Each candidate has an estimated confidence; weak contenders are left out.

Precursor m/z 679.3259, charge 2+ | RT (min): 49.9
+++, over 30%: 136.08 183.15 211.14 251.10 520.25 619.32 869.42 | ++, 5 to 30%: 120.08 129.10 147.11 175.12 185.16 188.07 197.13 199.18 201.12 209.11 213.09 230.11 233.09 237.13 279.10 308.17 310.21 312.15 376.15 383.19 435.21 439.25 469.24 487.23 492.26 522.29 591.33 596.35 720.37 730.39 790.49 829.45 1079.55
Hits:
1. DYPLPDVAHVTM (prob. 0.75)
Marked peaks: 136.08 imm. Y, 233.09 y2-H2O, 251.10 y2, 279.10 b2, 308.17 internal-VAH, 312.15 internal-PDV, 376.15 b3, 383.19 internal-PDVA, 435.21 y8^2, 487.23 y4, 520.25 internal-PDVAH, 522.29 internal-PLPDV, 619.32 internal-PDVAHV, 869.42 y8, 1079.55 y10

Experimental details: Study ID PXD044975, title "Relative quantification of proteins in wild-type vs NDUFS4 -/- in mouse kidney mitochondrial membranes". The sample originates from Mus musculus. Kidney mitochondrial membranes (20 µg) digested with trypsin in 0.5% deoxycholate for 48 h; deoxycholate removed by ethyl acetate extraction; nano C18 reverse-phase LC, 84 min gradient; Q Exactive Plus, HCD top-10 DDA, label-free. Conditions of this sample: material: kidney mitochondrial membranes; genotype: Ndufs4 knockout (-/-); health: Leigh syndrome model; time: age 4-5 weeks. The proteins had been digested by trypsin. Peptide fragmentation: HCD.